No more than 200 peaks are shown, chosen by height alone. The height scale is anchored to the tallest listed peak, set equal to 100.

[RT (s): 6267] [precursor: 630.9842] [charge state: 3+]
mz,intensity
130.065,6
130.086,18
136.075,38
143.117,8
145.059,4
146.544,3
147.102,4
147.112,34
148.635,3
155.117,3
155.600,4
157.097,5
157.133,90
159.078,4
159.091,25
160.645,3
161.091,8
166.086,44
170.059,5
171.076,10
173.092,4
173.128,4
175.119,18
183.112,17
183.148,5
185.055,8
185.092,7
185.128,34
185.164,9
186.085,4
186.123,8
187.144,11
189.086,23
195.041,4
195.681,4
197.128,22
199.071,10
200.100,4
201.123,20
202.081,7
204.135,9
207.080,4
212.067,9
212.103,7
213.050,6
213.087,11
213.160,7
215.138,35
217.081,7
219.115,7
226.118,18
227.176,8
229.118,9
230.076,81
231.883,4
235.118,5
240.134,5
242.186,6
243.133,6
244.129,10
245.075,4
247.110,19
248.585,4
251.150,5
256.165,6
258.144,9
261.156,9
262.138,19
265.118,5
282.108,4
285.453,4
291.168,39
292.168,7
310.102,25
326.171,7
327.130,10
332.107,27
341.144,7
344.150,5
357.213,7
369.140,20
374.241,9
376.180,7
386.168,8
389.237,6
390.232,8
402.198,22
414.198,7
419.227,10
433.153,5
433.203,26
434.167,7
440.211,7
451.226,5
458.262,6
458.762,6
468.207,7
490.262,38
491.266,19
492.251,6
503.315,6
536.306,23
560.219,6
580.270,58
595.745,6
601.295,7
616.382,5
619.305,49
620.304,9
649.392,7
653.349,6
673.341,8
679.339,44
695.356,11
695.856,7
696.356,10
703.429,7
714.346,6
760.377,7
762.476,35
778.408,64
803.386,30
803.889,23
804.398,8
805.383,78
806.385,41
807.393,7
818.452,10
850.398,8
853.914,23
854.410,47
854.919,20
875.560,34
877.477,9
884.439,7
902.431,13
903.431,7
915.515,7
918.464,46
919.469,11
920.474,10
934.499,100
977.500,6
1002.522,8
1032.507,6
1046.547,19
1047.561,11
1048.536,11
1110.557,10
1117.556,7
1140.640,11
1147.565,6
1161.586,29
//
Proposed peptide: ALTSEDLDKLWEAQSGK
Probability: 0.99
Chemical formula: C82H131N21O30 | Explained intensity: 35% | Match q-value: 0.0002 | Organism: Mytilus edulis
Peak identities: 130.086 (y1-NH3), 147.112 (y1), 157.133 (a2), 159.091 (W immonium), 185.128 (b2), 186.123 (y2-H2O), 204.135 (y2), 291.168 (y3), 332.107 (int(SED)), 357.213 (int(LDK)), 402.198 (y4-NH3), 419.227 (y4), 433.153 (int(TSED)), 451.226 (y8-NH3++), 490.262 (y5), 491.266 (y5 isotope), 601.295 (y6-H2O), 619.305 (y6), 620.304 (y6 isotope), 695.356 (y12++), 695.856 (y12++ isotope), 696.356 (y12++ 2nd isotope), 803.386 (y14++), 803.889 (y14++ isotope), 804.398 (y14++ 2nd isotope), 805.383 (y7), 806.385 (y7 isotope), 807.393 (y7 2nd isotope), 853.914 (y15++), 918.464 (y8), 919.469 (y8 isotope), 920.474 (y8 2nd isotope), 1046.547 (y9), 1161.586 (y10)

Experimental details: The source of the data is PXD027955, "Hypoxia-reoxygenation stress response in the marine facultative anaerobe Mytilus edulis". Taxon: Mytilus edulis. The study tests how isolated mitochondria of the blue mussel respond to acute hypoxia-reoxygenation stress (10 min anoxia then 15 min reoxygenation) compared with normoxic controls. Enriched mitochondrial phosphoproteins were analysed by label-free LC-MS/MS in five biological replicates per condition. Recorded for this sample: material: digestive gland mitochondria; extract: phosphoprotein enrichment; treatment: hypoxia-reoxygenation (10 min anoxia, 15 min reoxygenation). Digest: trypsin. Spectra were acquired on Q Exactive.